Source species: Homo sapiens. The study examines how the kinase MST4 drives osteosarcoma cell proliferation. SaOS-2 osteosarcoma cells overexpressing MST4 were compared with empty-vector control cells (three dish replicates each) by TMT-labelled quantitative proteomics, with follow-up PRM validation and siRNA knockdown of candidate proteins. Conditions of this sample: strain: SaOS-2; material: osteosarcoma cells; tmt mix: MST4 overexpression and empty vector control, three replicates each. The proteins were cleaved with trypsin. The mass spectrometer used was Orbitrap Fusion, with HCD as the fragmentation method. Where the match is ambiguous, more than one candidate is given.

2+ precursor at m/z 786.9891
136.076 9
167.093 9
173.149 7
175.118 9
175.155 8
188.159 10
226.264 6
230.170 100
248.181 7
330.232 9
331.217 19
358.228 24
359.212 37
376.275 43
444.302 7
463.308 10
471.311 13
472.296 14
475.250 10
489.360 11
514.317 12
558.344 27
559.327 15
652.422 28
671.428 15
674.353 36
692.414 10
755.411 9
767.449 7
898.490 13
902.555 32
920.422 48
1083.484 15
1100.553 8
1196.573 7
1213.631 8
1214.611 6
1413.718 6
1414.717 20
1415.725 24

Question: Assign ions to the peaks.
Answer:
- y1 +K(+229.16), 376.275
- y2 +S, 463.308
- y4 +TQ, 692.414
- y6 +PL, 902.555
- b1 +(+229.16)-Q, 358.228
- b2 +L, 471.311
- b3 +S, 558.344
- b4 +L, 671.428
- a1, 330.232
- tag ion, 230.170

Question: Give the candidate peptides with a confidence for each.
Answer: (+229.16)-QLSLPLTQSK(+229.16) (very strong, 99%)

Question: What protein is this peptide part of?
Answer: Myotubularin-related protein 12 (MTMR12, Q9C0I1), residues 562 to 571.

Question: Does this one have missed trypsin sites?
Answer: Zero.

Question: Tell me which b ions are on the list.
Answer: b1, b2, b3 and b4.

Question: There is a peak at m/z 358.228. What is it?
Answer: The ion observed at m/z 358.228 is b1. It represents the first residue (Q), charge 1+.